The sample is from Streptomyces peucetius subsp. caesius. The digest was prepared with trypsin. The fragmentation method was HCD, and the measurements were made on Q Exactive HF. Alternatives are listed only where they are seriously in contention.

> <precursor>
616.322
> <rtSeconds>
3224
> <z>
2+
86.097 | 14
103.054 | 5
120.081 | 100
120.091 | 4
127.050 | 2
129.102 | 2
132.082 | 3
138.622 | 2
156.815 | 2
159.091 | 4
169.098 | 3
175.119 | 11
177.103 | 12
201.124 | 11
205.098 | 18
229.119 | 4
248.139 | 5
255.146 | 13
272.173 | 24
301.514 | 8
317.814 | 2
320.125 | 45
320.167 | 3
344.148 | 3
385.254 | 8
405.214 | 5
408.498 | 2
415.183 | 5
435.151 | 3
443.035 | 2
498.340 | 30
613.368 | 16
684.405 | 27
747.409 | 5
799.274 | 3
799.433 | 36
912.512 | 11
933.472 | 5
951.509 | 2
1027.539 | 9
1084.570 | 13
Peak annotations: 175.119 y1 +R; 272.173 y2 +P; 385.254 y3 +L; 498.340 y4 +L; 613.368 y5 +D; 684.405 y6 +A; 799.433 y7 +D; 912.512 y8 +L; 1027.539 y9 +D; 1084.570 y10 +G; 205.098 b2 +FG; 320.125 b3 +D; 255.146 y2-NH3; 177.103 a2; 201.124 int DL-CO; 229.119 int DL; 344.148 int DLD; 415.183 int DLDA; 86.097 imm L/I; 120.081 imm F
Possible sequences:
* FGDLDADLLPR	0.99
Mods: none
Formula: C55H86N14O18
Calculated monoisotopic mass: 1230.6245 Da
Matched intensity: 85%
Backbone bonds with an ion: 10 of 10